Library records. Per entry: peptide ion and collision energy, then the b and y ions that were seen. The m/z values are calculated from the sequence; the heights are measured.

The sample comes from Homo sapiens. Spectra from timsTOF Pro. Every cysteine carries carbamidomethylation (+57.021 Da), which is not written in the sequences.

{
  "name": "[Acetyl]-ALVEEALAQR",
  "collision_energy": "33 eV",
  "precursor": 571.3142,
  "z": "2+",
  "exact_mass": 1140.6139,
  "ions": [[303.178, 36.18, "y2"], [455.250, 23.40, "b4"], [487.299, 75.73, "y4"], [558.336, 100.00, "y5"], [655.330, 26.39, "b6"], [687.378, 62.55, "y6"]]
}

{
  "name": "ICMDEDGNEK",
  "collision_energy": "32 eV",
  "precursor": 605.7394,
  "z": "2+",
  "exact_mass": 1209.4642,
  "ions": [[274.122, 60.84, "b2"], [447.220, 66.06, "y4"], [562.247, 50.88, "y5"], [691.289, 51.46, "y6"], [806.316, 80.71, "y7"], [937.357, 100.00, "y8"], [1097.387, 18.13, "y9"]]
}

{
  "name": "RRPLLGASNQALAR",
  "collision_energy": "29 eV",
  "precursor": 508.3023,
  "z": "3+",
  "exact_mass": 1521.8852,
  "ions": [[246.156, 56.10, "y2"], [313.210, 57.13, "b2"], [359.240, 66.11, "y3"], [382.748, 73.00, "b7^2"], [426.264, 51.32, "b8^2"], [430.277, 86.23, "y4"], [483.286, 84.13, "b9^2"], [547.315, 71.97, "b10^2"], [558.336, 67.72, "y5"], [582.833, 100.00, "b11^2"], [605.849, 58.74, "y12^2"], [636.430, 26.46, "b5"], [639.375, 39.67, "b12^2"], [672.379, 57.67, "y6"], [674.894, 66.65, "b13^2"], [683.899, 78.32, "y13^2"], [693.452, 66.11, "b6"], [759.411, 32.28, "y7"], [764.489, 40.21, "b7"], [830.448, 89.94, "y8"], [887.469, 50.24, "y9"], [965.564, 61.91, "b9"], [1000.553, 22.75, "y10"], [1113.637, 41.26, "y11"], [1164.660, 20.63, "b11"], [1210.690, 13.76, "y12"]]
}

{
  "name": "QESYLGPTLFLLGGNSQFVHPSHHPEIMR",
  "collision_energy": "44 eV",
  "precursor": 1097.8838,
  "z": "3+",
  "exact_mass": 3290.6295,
  "ions": [[345.140, 9.89, "b3"], [508.204, 84.62, "b4"], [621.288, 85.69, "b5"], [645.339, 91.21, "y5"], [678.309, 61.52, "b6"], [936.950, 100.00, "y16^2"], [965.460, 79.10, "y17^2"], [1103.542, 69.24, "y9"], [1240.600, 12.08, "y10"], [1336.182, 74.71, "y24^2"]]
}

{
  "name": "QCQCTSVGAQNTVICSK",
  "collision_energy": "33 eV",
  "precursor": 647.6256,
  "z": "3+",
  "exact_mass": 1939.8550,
  "ions": [[289.096, 54.83, "b2"], [394.175, 47.44, "y3"], [417.155, 33.72, "b3"], [507.260, 39.43, "y4"], [577.186, 29.15, "b4"], [606.328, 100.00, "y5"], [678.233, 57.71, "b5"], [707.376, 29.15, "y6"], [765.265, 65.72, "b6"], [821.419, 62.30, "y7"], [864.334, 38.28, "b7"], [921.355, 81.15, "b8"], [949.477, 43.43, "y8"], [992.392, 64.01, "b9"], [1020.514, 26.29, "y9"], [1077.536, 52.00, "y10"], [1120.451, 36.01, "b10"], [1176.604, 45.14, "y11"], [1263.636, 31.42, "y12"]]
}